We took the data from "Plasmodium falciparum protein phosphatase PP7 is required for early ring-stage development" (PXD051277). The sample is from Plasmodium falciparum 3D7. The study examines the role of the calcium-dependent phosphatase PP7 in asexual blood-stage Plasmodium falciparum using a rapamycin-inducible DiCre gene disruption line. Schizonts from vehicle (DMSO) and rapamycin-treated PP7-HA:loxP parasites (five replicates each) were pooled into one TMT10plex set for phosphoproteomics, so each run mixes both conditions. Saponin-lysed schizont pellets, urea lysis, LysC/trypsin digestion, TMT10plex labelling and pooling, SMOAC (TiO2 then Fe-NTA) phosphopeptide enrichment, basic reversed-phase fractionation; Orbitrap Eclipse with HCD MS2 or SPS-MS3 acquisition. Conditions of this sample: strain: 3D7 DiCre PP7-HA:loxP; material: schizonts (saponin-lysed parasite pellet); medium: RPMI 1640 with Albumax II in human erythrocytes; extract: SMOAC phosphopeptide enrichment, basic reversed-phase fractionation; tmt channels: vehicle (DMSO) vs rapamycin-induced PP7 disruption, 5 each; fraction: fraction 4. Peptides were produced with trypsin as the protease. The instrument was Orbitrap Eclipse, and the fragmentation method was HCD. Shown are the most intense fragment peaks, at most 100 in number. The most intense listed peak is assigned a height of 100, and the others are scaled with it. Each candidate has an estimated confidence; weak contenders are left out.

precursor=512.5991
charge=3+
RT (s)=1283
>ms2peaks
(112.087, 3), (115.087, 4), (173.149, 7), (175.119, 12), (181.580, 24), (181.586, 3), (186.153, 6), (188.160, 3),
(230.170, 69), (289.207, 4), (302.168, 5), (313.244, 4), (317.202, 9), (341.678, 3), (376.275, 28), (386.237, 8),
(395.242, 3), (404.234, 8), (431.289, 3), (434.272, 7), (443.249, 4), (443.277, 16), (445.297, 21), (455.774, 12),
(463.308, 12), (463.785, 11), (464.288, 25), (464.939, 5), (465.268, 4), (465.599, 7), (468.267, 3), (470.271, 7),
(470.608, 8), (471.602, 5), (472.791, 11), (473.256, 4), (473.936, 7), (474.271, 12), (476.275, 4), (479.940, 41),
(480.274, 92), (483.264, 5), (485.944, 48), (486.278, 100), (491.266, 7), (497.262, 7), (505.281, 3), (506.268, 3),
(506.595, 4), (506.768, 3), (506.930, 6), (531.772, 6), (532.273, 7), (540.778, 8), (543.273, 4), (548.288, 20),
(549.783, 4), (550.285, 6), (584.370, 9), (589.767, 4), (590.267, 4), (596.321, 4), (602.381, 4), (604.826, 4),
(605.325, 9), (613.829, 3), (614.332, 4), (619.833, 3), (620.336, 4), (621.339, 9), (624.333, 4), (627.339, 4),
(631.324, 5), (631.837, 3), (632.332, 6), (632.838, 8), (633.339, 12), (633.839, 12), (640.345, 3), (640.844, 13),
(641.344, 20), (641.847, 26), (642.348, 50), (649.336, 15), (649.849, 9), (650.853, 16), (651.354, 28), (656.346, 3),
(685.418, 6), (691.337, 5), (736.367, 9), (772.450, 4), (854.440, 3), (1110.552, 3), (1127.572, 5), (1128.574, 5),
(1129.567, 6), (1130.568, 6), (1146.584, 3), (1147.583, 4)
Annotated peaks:
112.087	immonium R-NH3
230.170	whole tag
289.207	a1
317.202	b1
341.678	y3-NH3(2+)
376.275	y1
395.242	y5-H3PO4(2+)
404.234	b2
445.297	y2-H3PO4
473.256	b3-H2O
479.940	precursor-H3PO4(3+)
491.266	b3
497.262	b8(2+)
506.595	precursor-H2O(3+)
506.930	precursor-H2O(3+) iso1
531.772	b9-H3PO4(2+)
532.273	b9-H3PO4(2+) iso1
543.273	y2
548.288	b4
621.339	a5
631.324	b5-H2O
649.336	b5
736.367	b6
Match: (+229.16)-SSSGTSTRS(+79.97)K(+229.16)
Estimated probability: 65%
Not ruled out: (+229.16)-SSSGTST(+79.97)RSK(+229.16) - 30%
From protein: Early transcribed membrane protein 10.2 (PF3D7_1033200, Q8IJ76)